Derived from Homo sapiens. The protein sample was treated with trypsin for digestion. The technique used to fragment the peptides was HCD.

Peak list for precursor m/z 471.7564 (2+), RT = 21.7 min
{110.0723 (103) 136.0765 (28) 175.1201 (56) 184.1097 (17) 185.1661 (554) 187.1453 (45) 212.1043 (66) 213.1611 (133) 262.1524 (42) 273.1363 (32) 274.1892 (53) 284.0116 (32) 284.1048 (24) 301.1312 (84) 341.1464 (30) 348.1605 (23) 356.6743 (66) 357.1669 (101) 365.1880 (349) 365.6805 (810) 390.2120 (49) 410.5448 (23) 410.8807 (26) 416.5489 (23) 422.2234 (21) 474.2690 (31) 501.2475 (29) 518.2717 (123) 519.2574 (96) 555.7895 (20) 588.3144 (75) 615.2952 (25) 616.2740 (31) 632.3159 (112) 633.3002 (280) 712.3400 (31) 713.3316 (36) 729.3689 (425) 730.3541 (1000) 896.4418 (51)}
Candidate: VIPN(deam)QQSR, 0.85 / VIPNQ(deam)QSR, 0.15
The site of the modification is ambiguous.
Calculated monoisotopic mass: 941.4930 Da
Explained intensity: 66%
Bonds covered: 7 of 7
Organism: Homo sapiens
Measured neutral mass: 941.498 Da
Order not fixed by the main ion series: none
Identified fragments under the best match:
175.1201: y1
185.1661: a2
213.1611: b2
262.1524: y2
341.1464: internal PN(deam)Q
356.6743: y6-H2O++
357.1669: y6-NH3++
365.6805: y6++
390.2120: y3
422.2234: y7++
501.2475: y4-NH3
518.2717: y4
616.2740: y5-NH3
633.3002: y5
712.3400: y6-H2O
713.3316: y6-NH3
730.3541: y6